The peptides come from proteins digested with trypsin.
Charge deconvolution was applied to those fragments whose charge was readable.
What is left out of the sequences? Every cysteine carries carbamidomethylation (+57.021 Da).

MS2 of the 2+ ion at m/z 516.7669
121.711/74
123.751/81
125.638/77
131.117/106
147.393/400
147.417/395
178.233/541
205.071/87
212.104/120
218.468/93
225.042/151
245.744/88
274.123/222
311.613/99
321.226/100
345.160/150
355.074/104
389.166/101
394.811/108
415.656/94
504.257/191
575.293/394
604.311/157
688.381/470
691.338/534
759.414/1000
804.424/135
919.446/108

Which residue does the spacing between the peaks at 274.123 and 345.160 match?
The distance between the peaks is 71.037, which fits the residue mass of alanine (A), 71.037.

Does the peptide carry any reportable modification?
No, there is none to report.

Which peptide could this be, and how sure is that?
1. LCAIASNQR: firm, 99%

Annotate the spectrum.
- y4+, 504.257
- y5+ +A, 575.293
- y6+ +I, 688.381
- y7+ +A, 759.414
- y8+ +C, 919.446
- b2+ +LC, 274.123
- b3+ +A, 345.160

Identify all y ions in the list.
y4, y5, y6, y7 and y8.

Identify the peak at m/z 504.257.
The peak at m/z 504.257 is the ion y4+, which here means the last 4 residues (SNQR), charge 1+.

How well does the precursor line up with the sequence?
The deviation from the calculated m/z of 516.7664 is +1.0 ppm.

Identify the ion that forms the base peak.
The peak at m/z 759.414 is assigned to y7+, which represents the last 7 residues (AIASNQR), charge 1+.